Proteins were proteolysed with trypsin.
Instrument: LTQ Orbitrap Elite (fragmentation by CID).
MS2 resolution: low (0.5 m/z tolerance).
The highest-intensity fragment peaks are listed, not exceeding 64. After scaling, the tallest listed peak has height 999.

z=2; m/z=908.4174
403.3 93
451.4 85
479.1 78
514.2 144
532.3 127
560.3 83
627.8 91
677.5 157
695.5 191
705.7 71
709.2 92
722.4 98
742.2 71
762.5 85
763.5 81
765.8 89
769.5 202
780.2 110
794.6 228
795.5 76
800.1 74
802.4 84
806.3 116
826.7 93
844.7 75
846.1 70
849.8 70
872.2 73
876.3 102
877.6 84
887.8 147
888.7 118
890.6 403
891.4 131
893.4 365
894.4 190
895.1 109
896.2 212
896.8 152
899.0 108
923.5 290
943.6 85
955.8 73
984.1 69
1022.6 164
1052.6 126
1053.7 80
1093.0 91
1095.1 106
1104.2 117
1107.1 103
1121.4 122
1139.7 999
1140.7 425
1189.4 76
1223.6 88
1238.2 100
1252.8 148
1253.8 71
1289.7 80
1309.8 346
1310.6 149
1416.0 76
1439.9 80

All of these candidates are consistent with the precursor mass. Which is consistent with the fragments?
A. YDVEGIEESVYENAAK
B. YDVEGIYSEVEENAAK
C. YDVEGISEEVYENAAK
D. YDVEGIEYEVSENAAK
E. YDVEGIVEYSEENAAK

It is C, YDVEGISEEVYENAAK. Matched ions (b and y): 13 for A, 8 for B, 15 for C, 9 for D and 8 for E.

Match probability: 99%
Peak assignments: 1139.7 (y10); 1140.7 (y10+i); 893.4 (b8); 1309.8 (y12); 923.5 (y8); 794.6 (y7); 769.5 (y14²⁺); 695.5 (y6); 894.4 (b8+i); 1022.6 (b9); 677.5 (b6); 1252.8 (y11); 532.3 (y5); 1052.6 (y9); 403.3 (y4); 1053.7 (y9+i); 795.5 (y7+i); 1253.8 (y11+i)